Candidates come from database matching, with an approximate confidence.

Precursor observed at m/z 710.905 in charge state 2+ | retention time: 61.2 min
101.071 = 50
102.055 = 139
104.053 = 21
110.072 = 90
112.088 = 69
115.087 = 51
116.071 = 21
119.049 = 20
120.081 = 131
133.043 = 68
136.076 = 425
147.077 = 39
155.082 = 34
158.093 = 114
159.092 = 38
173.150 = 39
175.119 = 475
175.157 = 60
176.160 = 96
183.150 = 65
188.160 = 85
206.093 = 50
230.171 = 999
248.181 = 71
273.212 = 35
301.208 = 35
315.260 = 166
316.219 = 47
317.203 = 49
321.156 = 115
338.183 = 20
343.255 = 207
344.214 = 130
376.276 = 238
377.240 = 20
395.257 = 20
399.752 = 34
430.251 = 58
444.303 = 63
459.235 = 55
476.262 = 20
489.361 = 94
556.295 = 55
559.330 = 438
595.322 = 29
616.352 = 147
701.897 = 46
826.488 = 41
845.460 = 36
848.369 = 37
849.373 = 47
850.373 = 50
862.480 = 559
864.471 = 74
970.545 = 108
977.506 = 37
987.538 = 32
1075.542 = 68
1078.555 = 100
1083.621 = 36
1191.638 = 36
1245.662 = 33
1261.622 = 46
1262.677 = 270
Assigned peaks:
- y1 +R, 175.119
- y2 +Y, 338.183
- y5 +SGL, 595.322
- y8 +GPI, 862.480
- y9 +D, 977.506
- y10 +T, 1078.555
- b1 +[TMT6plex]-L, 343.255
- b2 +T, 444.303
- b3 +D, 559.330
- b4 +G, 616.352
- b6 +PI, 826.488
- b8 +SG, 970.545
- b9 +L, 1083.621
- y1-NH3, 158.093
- y2-NH3, 321.156
- y8-NH3, 845.460
- a1, 315.260
- p-H2O^2, 701.897
- GP internal, 155.082
- imm(R-NH3), 112.088
- imm(Y), 136.076
- whole tag, 230.171
Candidate: [TMT6plex]-LTDGPISGLYR 99%
Modified residues: a TMT 6/10/11-plex tag on the N-terminus
Elemental formula: C61[13C]4H106N15[15N]O19
Calculated monoisotopic mass: 1419.7925 Da
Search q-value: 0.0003
Protein's organism: Oreochromis niloticus
Order taken from the database: P5-I6, S7-G8

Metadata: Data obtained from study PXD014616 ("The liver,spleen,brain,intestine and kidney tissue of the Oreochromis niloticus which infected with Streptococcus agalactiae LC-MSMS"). In terms of species, the sample is from Oreochromis niloticus niloticus. The sample: fraction: 5. The sample was digested using trypsin. Acquisition details: instrument Q Exactive, fragmentation HCD.